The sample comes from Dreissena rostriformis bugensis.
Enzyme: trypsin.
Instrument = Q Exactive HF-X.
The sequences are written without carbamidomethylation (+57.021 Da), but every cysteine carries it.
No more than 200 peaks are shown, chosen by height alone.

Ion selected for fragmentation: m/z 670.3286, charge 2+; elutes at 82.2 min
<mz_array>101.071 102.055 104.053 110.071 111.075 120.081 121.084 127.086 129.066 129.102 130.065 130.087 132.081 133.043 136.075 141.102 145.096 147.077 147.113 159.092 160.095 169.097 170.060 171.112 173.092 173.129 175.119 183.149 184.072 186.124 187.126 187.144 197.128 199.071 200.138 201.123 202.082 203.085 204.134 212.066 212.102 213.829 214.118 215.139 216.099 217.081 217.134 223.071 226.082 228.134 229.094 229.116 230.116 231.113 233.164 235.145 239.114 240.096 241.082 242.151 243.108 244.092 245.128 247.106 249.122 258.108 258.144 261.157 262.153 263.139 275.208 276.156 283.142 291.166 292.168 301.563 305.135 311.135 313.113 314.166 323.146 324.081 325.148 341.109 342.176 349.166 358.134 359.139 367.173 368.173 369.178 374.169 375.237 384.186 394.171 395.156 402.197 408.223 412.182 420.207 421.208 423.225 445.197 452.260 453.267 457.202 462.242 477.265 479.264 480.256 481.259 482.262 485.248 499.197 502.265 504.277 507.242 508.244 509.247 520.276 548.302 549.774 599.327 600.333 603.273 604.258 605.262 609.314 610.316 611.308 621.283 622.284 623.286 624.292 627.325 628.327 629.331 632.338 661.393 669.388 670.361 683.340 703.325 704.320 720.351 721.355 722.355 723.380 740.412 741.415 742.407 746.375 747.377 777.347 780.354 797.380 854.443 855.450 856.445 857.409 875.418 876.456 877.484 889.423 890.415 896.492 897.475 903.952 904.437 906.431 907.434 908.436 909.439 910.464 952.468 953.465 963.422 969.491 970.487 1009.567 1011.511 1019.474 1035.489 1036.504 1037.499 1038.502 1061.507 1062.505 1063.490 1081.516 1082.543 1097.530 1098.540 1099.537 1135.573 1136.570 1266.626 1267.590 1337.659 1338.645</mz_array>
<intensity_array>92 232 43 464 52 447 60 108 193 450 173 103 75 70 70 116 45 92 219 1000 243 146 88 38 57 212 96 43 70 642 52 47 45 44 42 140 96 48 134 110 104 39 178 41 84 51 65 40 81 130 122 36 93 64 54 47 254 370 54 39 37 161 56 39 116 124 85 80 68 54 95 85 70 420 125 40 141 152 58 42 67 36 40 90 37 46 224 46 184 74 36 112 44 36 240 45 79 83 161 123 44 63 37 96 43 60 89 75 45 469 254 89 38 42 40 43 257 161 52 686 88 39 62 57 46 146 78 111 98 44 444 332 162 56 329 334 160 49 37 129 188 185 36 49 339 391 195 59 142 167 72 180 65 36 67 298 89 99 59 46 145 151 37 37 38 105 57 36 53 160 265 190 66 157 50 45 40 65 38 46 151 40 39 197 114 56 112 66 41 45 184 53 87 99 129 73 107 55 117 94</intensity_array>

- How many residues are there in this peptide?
  11 residues.

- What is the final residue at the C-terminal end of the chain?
  Residue: lysine (K).

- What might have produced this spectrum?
  EQATINYPFEK (prob. 99%)

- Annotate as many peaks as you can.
  immonium Q = 101.071 | a1 = 102.055 | immonium F = 120.081 | immonium F+i = 121.084 | y1-H2O = 129.102 | y1-NH3 = 130.087 | immonium Y = 136.075 | y1 = 147.113 | a2 = 230.116 | b2-H2O = 240.096 | b2-NH3 = 241.082 | b2 = 258.108 | y2-H2O = 258.144 | y2 = 276.156 | b3-H2O = 311.135 | y5^2 = 342.176 | int PFE = 374.169 | b4-H2O = 412.182 | y3 = 423.225 | y4-H2O = 502.265 | y4 = 520.276 | y5 = 683.340 | y6-NH3 = 780.354 | y6 = 797.380 | y7 = 910.464 | y8 = 1011.511 | y9 = 1082.543

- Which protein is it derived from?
  4Fe-4S ferredoxin-type domain-containing protein (DPMN_010177, A0A9D4N116, Dreissena polymorpha), residues 81 to 91.